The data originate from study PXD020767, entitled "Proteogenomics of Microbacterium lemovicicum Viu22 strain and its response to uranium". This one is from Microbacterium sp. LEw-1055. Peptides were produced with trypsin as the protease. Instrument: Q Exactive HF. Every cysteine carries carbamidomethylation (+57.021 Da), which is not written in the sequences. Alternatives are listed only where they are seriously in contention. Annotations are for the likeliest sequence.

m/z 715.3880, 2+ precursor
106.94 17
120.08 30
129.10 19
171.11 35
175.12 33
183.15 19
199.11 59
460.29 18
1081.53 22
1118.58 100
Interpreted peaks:
175.12	y1 +R
460.29	y4 +VVS
1118.58	y10
199.11	b2 +TP
171.11	a2
120.08	imm(F)
Candidates, best first:
  TPIPFDALDVVSR (prob. 90%)
Mods: none
Calculated mass: 1428.7613 Da
Precursor mass error: +0.1 ppm
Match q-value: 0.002
Measured neutral mass: 1428.761 Da
Order not fixed by the main ion series: T1-P2, P4-D9, V10-S12